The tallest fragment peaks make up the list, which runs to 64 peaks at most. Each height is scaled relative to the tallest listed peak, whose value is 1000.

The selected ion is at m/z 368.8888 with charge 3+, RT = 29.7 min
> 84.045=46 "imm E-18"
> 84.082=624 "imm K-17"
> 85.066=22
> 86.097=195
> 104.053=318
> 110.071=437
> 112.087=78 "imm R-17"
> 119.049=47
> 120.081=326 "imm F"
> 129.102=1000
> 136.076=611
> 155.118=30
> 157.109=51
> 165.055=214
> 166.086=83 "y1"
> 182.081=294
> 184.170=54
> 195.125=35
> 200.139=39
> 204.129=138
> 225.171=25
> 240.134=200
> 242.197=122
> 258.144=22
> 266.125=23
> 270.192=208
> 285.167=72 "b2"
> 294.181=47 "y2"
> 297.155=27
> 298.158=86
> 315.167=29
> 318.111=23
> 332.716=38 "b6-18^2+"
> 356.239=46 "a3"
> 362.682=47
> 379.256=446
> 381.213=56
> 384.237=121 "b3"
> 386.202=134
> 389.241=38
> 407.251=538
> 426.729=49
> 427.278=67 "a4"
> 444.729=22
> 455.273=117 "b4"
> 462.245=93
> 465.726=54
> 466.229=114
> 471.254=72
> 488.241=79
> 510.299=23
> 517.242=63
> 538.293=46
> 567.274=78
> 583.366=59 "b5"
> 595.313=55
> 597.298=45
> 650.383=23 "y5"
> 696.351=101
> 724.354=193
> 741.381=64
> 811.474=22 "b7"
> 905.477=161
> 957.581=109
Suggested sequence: RQVAKVEKF
Assignment confidence: very likely, 90%
Mods: none
Monoisotopic mass: 1103.6451 Da
Matched intensity: 20%
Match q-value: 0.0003
Source protein: Phosphorylase b kinase regulatory subunit alpha, liver isoform (PHKA2, P46019)
Species: Homo sapiens
Measured neutral mass: 1103.645 Da
Residues whose order the peaks leave open: R1-Q2, V6-E7
Probable co-eluting peptide: RIHMGEKAY/3 at m/z 368.86, with y1 182.08, b2 270.19, y3 381.21, b3 407.25, b4 538.29, y5 567.27, b5 595.31, b6 724.35

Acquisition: Source organism: Homo sapiens. Sample details: extract: MHC class I immunoprecipitated peptides. The experiment did not involve protease digestion of the sample. The mass spectrometer was orbitrap.